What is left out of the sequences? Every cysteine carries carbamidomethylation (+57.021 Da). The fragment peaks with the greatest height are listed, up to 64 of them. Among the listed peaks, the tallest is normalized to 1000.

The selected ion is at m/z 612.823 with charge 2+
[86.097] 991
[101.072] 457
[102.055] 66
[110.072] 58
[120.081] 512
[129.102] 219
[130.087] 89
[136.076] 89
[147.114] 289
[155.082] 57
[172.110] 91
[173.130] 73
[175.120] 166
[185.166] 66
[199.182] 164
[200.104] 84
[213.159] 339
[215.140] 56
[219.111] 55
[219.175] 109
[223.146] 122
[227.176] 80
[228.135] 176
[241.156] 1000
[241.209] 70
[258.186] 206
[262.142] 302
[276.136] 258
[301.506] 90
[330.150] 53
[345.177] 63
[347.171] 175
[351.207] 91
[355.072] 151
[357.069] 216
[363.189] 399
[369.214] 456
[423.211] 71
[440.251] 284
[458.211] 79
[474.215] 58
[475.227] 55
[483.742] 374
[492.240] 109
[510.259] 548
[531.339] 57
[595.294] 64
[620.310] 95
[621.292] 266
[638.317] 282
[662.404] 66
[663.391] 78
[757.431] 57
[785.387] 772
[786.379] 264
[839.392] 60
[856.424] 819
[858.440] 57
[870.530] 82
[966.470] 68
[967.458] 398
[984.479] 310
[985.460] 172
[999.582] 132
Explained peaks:
mz,ion
147.11,y_1 +K
262.14,y_2 +D
363.19,y_3 +T
510.26,y_4 +F
638.32,y_5 +Q
785.39,y_6 +F
856.42,y_7 +A
984.48,y_8 +Q
241.16,b_2 +[Formyl]-LV
369.21,b_3 +Q
440.25,b_4 +A
129.10,y_1-H2O
130.09,y_1-NH3
345.18,y_3-H2O
620.31,y_5-H2O
621.29,y_5-NH3
839.39,y_7-NH3
966.47,y_8-H2O
967.46,y_8-NH3
483.74,y_8-H2O 2+
223.15,b_2-H2O
351.21,b_3-H2O
213.16,a_2
172.11,internal-QA-CO
200.10,internal-QA
228.14,internal-VQ
276.14,internal-FQ
347.17,internal-QAF
86.10,imm L/I
101.07,imm Q
120.08,imm F
Best hit: [Formyl]-LVQAFQFTDK
Chance of being right: 0.90
Modified residues: formylation on the N-terminus | Molecular formula: C57H85N13O17 | Bonds covered: 8 of 9 | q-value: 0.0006 | From protein: Peroxiredoxin-1 (PRDX1, Q06830) | Neutral mass: 1223.631 Da | Stretches of unproven order: L1-V2

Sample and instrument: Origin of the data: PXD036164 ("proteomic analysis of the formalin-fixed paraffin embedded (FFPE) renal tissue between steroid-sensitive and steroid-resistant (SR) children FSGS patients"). Sample origin: Homo sapiens. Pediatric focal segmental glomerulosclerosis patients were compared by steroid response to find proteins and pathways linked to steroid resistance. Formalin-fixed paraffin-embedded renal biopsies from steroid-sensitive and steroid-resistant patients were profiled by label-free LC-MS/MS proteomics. Proteins were cut into peptides with trypsin. Measured on Q Exactive HF (HCD).